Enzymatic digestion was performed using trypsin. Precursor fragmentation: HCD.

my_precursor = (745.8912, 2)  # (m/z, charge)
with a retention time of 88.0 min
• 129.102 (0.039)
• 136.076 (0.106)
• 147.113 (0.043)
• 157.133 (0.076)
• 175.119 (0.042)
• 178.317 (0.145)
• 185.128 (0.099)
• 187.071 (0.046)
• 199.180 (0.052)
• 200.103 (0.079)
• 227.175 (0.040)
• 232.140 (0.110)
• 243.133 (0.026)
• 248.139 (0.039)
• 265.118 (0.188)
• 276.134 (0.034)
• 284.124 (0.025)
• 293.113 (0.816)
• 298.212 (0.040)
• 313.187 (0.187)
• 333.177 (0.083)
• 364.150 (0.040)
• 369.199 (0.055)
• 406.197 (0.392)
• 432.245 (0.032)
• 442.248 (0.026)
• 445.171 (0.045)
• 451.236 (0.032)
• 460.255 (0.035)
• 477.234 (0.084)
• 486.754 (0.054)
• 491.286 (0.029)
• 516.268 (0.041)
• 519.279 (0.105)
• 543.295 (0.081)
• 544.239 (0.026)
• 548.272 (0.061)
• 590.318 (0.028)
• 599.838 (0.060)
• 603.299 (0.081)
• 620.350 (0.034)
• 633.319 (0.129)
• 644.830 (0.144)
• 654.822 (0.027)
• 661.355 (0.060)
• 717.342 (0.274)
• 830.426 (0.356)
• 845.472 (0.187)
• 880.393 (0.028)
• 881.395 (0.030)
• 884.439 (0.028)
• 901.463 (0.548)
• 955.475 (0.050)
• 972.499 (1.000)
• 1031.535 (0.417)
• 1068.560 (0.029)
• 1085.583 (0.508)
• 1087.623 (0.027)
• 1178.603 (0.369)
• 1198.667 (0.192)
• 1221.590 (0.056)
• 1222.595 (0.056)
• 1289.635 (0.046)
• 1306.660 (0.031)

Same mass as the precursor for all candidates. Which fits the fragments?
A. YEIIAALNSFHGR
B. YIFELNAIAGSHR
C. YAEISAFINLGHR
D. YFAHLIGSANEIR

A, sequence YEIIAALNSFHGR. Match counts for b and y ions: 20 for A, 1 for B, 4 for C and 1 for D.

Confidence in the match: 99%
What each peak is: 175.12 [y1 +R], 232.14 [y2 +G], 369.20 [y3 +H], 516.27 [y4 +F], 603.30 [y5 +S], 717.34 [y6 +N], 830.43 [y7 +L], 901.46 [y8 +A], 451.24 [y8^2], 972.50 [y9 +A], 486.75 [y9^2], 1085.58 [y10 +I], 543.30 [y10^2], 1198.67 [y11 +I], 599.84 [y11^2], 293.11 [b2 +YE], 406.20 [b3 +I], 519.28 [b4 +I], 590.32 [b5 +A], 661.36 [b6 +A], 884.44 [y8-17], 955.48 [y9-17], 1068.56 [y10-17], 265.12 [a2], 491.29 [a4], 157.13 [int(IA-28)], 185.13 [int(IA)], 199.18 [int(II-28)], 227.18 [int(II)], 243.13 [int(EI)], 298.21 [int(IIA)], 136.08 [Y immonium]